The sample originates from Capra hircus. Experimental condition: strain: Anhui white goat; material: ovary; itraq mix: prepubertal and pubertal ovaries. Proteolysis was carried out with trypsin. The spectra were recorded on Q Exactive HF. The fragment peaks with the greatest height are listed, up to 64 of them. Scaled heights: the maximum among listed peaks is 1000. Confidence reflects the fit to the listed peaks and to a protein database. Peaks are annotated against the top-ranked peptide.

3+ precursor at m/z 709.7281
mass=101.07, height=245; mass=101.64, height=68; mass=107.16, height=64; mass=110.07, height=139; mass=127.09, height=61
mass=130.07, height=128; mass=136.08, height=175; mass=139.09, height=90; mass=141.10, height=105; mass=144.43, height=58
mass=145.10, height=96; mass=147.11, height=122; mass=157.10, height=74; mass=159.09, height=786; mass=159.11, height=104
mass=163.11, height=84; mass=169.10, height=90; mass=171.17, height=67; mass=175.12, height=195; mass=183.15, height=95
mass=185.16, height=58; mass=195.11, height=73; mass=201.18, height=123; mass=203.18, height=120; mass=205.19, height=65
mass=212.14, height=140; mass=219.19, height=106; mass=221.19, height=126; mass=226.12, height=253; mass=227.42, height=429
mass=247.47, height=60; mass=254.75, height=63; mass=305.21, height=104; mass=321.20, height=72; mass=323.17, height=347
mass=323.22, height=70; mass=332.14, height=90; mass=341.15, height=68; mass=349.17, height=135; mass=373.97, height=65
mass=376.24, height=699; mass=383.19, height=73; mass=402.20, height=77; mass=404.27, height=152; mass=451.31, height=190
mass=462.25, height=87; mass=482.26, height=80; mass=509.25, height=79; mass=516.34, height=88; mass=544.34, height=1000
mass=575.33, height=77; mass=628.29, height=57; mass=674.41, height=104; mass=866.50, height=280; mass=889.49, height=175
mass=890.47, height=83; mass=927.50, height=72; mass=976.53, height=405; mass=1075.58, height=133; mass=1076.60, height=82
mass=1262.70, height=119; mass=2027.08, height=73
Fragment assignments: 101.07 (imm(Q)), 141.10 (internal-PA-CO), 159.09 (imm(W)), 169.10 (internal-PA), 175.12 (y1), 195.11 (internal-PP), 226.12 (internal-PQ), 323.17 (internal-PPQ), 332.14 (y2-NH3), 349.17 (y2), 376.24 (b1), 402.20 (internal-VSSQ), 462.25 (y3), 509.25 (internal-PPQW), 516.34 (a3), 544.34 (b3), 575.33 (y4), 674.41 (y5), 866.50 (b6), 889.49 (y7), 976.53 (y8), 1075.58 (y9)
Top candidate: [iTRAQ8plex]-APAPPQWVSSQVLLC[Propionamide]R
Conf.: fairly confident, 90%
PTMs: an iTRAQ 8-plex tag on the N-terminus and propionamide on C15
Calculated monoisotopic mass: 2126.1613 Da
Mass error: +0.5 ppm
Backbone bonds with an ion: 11 of 15
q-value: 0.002
Observed mass: 2126.162 Da
Order not fixed by the main ion series: P2-A3, P4-Q6, S10-Q11